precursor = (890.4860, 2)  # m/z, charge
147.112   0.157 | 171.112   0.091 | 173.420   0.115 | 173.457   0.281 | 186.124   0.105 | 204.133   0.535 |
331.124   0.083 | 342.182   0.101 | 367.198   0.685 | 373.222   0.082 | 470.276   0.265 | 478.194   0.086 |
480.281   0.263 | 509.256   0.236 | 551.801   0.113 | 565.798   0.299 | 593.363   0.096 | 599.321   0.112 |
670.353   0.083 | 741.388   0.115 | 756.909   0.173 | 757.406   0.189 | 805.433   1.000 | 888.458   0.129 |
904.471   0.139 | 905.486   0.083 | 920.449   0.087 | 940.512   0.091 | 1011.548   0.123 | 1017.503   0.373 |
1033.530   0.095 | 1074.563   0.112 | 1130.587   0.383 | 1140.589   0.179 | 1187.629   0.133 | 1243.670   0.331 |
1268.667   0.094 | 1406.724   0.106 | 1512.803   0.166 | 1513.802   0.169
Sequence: VAPPFKEAAFEILYGK
Certainty: very strong
Modifications: none
Molecular formula: C87H130N18O22
Calculated monoisotopic mass: 1778.9607 Da
Error: -1.8 ppm
Explained intensity: 58%
Taxon: Fusobacterium nucleatum
Precursor neutral mass: 1778.957 Da
Residues whose order the peaks leave open: V1-A2, P4-K6, A9-E11
Fragment matches: y14(2+) (805.433) | y3 (367.198) | y2 (204.133) | int PPFK (470.276) | y4 (480.281) | y13(2+) iso1 (757.406) | y10 (1140.589) | y13(2+) (756.909) | y13 iso1 (1513.802) | y13 (1512.803) | y1 (147.112) | y9 (1011.548) | int PPFKE (599.321) | y2-H2O (186.124) | int PPF (342.182) | y5 (593.363) | b2 (171.112) | y8 (940.512) | int PPFKEA (670.353) | int PFK (373.222)

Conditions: In terms of species, the sample is from Fusobacterium nucleatum subsp. nucleatum ATCC 23726. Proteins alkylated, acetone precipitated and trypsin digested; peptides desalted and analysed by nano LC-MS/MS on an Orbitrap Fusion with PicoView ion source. Conditions of this sample: strain: ATCC 23726. Proteolytic enzyme: trypsin. The mass spectrometer used was Orbitrap Fusion, with HCD as the fragmentation method.